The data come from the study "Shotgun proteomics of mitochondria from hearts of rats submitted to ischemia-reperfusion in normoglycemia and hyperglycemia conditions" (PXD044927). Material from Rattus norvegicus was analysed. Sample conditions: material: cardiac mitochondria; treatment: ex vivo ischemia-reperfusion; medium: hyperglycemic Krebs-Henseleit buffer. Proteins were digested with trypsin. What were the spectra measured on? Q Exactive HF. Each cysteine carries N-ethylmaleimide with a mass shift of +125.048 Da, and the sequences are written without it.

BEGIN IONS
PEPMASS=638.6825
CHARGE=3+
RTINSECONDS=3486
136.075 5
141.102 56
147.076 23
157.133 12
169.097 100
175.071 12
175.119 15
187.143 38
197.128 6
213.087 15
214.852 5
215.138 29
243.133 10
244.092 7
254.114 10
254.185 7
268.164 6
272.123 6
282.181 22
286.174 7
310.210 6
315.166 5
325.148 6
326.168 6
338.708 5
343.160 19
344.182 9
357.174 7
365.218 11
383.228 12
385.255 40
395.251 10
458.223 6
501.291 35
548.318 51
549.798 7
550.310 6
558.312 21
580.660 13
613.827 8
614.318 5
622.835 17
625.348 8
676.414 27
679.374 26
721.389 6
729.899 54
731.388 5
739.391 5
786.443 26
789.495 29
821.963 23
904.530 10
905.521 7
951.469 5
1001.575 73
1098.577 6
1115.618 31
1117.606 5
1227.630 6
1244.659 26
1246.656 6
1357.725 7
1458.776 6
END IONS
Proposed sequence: SSPAITLENPDIKYPLR
Estimated probability: 99%
Molecular formula: C86H140N22O27
Monoisotopic mass: 1913.0258 Da
Precursor error: -0.1 ppm
Explained intensity: 90%
Backbone bonds with an ion: 14 of 16
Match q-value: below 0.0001
Stretches of unproven order: P15-L16
Peak annotations:
175.119 → y1
385.255 → y3
548.318 → y4
676.414 → y5
338.708 → y5^2
789.495 → y6
395.251 → y6^2
904.530 → y7
1001.575 → y8
501.291 → y8^2
1115.618 → y9
558.312 → y9^2
1244.659 → y10
622.835 → y10^2
679.374 → y11^2
729.899 → y12^2
786.443 → y13^2
821.963 → y14^2
580.660 → y15^3
175.071 → b2
272.123 → b3
343.160 → b4
549.798 → y9-NH3^2
1227.630 → y10-NH3
613.827 → y10-H2O^2
614.318 → y10-NH3^2
721.389 → y12-NH3^2
254.114 → b3-H2O
325.148 → b4-H2O
147.076 → a2
315.166 → a4
141.102 → int. PA-CO
169.097 → int. PA
187.143 → int. IT-CO
197.128 → int. IT-H2O
213.087 → int. PD
215.138 → int. IT
243.133 → int. LE
244.092 → int. EN
268.164 → int. AIT-H2O
282.181 → int. PAI
286.174 → int. AIT
326.168 → int. PDI
344.182 → int. TLE
357.174 → int. LEN
383.228 → int. PAIT
458.223 → int. TLEN
136.075 → Imm-Y